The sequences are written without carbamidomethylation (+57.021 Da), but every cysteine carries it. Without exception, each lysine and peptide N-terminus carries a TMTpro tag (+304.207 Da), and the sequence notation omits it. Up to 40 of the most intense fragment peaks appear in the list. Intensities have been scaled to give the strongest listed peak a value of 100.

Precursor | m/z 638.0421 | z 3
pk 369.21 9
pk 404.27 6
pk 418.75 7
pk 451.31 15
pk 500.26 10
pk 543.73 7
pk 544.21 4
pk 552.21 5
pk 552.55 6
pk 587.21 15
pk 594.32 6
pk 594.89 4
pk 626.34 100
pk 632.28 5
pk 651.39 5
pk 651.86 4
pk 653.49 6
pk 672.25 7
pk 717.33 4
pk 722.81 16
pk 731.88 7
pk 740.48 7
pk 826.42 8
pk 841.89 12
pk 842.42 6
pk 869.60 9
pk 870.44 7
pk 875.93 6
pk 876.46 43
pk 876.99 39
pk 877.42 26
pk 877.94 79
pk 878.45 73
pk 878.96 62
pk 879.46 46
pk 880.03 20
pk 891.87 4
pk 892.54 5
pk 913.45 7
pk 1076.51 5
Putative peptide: KVYSTNCK, probability 90%
Modifications: only the fixed ones
Molecular formula: C66[13C]21H145N15[15N]6O23S
Mass error: -1.3 ppm
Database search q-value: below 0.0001
Protein match: Phosphate-binding protein (KY5_3809, A0A291QBG6)
Taxon: Streptomyces formicae
Order not fixed by the main ion series: T5-N6
Marked peaks:
m/z 451.31: y1
m/z 826.42: y4
m/z 913.45: y5
m/z 1076.51: y6
m/z 369.21: b1^2
m/z 418.75: b2^2
m/z 500.26: b3^2
m/z 651.39: b6^2
m/z 722.81: b7-H2O^2 or b7-NH3^2

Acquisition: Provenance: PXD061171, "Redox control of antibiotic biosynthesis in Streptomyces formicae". The biological material was derived from Streptomyces formicae. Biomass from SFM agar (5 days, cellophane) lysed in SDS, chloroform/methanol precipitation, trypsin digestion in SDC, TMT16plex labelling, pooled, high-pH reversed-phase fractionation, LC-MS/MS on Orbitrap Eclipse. Sample conditions: material: whole-cell biomass; medium: SFM agar; time: 5 days growth. The peptides result from digestion with trypsin. Fragment spectra were generated by CID and measured on Orbitrap Eclipse. Fragment m/z values are accurate only to about 0.5.